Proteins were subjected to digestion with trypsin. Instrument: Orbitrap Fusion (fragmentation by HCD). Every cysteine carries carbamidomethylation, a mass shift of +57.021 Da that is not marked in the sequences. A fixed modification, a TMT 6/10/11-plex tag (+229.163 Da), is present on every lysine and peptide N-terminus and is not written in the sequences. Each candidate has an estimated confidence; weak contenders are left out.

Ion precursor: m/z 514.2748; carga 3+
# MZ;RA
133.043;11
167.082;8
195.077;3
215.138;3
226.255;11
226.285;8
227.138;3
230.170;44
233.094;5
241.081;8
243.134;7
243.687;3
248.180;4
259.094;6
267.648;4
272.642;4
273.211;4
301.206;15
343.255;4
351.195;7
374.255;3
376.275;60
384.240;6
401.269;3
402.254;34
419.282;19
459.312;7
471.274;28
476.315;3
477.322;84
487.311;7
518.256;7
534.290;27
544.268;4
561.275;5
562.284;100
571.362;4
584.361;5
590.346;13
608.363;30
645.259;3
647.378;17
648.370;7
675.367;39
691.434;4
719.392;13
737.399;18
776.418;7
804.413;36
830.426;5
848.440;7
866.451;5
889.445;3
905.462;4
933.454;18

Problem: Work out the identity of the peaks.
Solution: 376.275 = y1, 477.322 = y2, 608.363 = y3, 737.399 = y4, 866.451 = y5, 301.206 = b1, 402.254 = b2, 562.284 = b3, 675.367 = b4, 804.413 = b5, 933.454 = b6, 459.312 = y2-H2O, 590.346 = y3-H2O, 719.392 = y4-H2O, 848.440 = y5-H2O, 561.275 = y7-H2O++, 384.240 = b2-H2O, 544.268 = b3-H2O, 273.211 = a1, 374.255 = a2, 534.290 = a3, 647.378 = a4, 776.418 = a5, 905.462 = a6, 215.138 = int. LE-CO, 233.094 = int. MT, 241.081 = int. EE-H2O, 243.134 = int. LE, 259.094 = int. EE, 133.043 = C(cam) immonium, 230.170 = tag ion

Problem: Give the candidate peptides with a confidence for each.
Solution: ATCLEEMTK
Probability: 0.99
Other candidates: none

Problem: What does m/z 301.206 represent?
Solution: m/z 301.206 corresponds to b1, i.e. the first residue (A), charge 1+.

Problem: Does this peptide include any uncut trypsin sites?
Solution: Zero.

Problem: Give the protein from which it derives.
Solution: Queuine tRNA-ribosyltransferase catalytic subunit 1 (QTRT1, Q9BXR0), residues 211 to 219.